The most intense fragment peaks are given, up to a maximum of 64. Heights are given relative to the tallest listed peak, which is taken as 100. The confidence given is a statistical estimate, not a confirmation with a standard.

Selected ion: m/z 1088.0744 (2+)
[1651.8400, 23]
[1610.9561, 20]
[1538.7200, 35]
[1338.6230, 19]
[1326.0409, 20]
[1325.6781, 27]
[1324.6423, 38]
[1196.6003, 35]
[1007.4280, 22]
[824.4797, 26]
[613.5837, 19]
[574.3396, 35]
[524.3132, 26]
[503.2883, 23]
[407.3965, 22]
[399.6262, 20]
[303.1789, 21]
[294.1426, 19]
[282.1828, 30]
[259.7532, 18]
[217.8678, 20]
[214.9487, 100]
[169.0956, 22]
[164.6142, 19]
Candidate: APLLELDVQNEEHLASLAGR
Assignment confidence: strong, 90%
Modifications: none
Explained intensity: 42%
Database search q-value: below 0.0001
Protein: Enoyl-[acyl-carrier-protein] reductase [NADH] (inhA, P9WGR1)
Residues: 58-77
Assignments: y3 = 303.18, y5 = 503.29, y6 = 574.34, y8 = 824.48, y11 = 1196.60, y12 = 1324.64, y15 = 1651.84, b2 = 169.10, b3 = 282.18, b5 = 524.31

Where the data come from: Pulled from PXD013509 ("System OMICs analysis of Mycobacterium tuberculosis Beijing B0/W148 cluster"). Sample origin: Mycobacterium tuberculosis. The sample: material: cells; medium: Middlebrook 7H9 with OADC; extract: whole-cell lysate, in-gel trypsin digest. The protease here was trypsin. The instrument was Q Exactive.